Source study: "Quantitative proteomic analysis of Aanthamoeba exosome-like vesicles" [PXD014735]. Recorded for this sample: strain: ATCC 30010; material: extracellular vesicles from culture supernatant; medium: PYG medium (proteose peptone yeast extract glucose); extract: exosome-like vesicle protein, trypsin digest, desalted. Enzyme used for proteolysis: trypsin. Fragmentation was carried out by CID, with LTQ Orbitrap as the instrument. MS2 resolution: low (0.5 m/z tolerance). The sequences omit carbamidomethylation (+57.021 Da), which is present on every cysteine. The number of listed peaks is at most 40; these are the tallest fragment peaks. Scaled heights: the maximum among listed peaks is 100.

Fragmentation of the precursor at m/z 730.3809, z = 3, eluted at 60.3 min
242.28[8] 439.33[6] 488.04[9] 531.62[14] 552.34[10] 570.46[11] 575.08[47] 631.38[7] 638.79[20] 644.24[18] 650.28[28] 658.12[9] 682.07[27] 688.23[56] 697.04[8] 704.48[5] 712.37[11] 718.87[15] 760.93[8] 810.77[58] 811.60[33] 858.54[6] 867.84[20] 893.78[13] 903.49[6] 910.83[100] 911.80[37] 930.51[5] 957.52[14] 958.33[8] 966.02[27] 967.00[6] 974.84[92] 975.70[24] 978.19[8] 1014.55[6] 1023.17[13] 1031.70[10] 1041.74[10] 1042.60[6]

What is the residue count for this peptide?
Number of residues: 20.

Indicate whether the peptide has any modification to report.
No modifications to list.

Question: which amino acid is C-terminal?
Lysine (K).

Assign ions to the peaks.
b3+ 242.28, b5-H2O+ 439.33, y8++ 488.04, y9++ 531.62, b6-H2O+ 552.34, b6+ 570.46, y10++ 575.08, y11++ 631.38, y17+++ 650.28, y12++ 697.04, y13++ 760.93, y14++ 810.77, b17++ 893.78, y16++ 910.83, b18++ or y8-NH3+ 957.52, y17++ or y8+ 974.84, b10+ 1041.74, b10+ 13C 1042.60

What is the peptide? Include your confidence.
GAIQSLVQMLSSRDEAVQEK
Est. probability: 99%
Other contenders: none close

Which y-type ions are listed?
y8, y9, y10, y11, y12, y13, y14, y16 and y17.

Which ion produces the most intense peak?
For m/z 910.83, the assignment is y16++: the last 16 residues (SLVQMLSSRDEAVQEK), charge 2+.